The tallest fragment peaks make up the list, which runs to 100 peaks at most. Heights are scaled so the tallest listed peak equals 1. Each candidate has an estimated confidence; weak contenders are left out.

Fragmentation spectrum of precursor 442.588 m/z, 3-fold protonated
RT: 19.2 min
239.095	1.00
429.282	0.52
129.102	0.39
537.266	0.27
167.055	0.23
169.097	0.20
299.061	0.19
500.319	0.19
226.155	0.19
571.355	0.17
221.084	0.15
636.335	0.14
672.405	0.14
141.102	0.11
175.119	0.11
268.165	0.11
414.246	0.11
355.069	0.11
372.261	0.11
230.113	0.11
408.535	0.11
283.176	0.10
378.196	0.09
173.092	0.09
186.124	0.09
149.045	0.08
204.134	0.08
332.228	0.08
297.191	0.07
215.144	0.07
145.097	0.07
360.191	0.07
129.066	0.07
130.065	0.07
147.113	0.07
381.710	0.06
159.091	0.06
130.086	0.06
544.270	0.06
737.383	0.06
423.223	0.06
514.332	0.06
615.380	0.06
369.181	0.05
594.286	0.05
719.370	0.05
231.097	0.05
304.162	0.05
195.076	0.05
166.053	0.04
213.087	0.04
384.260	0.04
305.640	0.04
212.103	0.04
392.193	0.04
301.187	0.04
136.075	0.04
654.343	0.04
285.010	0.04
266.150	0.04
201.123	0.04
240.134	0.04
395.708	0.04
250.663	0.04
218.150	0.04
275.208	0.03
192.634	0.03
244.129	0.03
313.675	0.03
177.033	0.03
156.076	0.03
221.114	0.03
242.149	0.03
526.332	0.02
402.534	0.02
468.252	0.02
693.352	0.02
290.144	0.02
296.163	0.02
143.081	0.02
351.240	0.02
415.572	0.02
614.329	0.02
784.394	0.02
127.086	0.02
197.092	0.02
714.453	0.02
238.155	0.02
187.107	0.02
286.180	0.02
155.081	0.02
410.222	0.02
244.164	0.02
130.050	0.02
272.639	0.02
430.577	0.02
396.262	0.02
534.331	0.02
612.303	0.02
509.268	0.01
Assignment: EEKPAVTAAPK[Carbamidomethyl]K
Estimated probability: 0.70
Precursor neutral mass: 1324.742 Da
Explained peaks:
- y3, 429.282
- y1-H2O, 129.102
- b5-H2O, 537.266
- y4, 500.319
- y5, 571.355
- b6-H2O, 636.335
- y6, 672.405
- internal PAV, 268.165
- b7^2+, 378.196
- y2, 332.228
- internal KPA, 297.191
- y3^2+, 215.144
- y1, 147.113
- y1-NH3, 130.086
- b7-H2O, 737.383
- b3-H2O, 369.181
- a2, 231.097
- b6, 654.343
- internal AAP, 240.134
- y4^2+, 250.663
- internal TAA, 244.129
- y4-NH3^2+, 242.149
- y5^2+, 286.180
- internal KPAV, 396.262
- y10^2+, 534.331

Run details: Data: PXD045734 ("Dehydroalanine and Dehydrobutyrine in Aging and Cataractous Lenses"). Sample origin: Homo sapiens. Sample conditions: material: lens fiber cells; extract: urea-insoluble fraction; lens region: inner nucleus. enzyme=trypsin. Instrument = Q Exactive; fragmentation = HCD.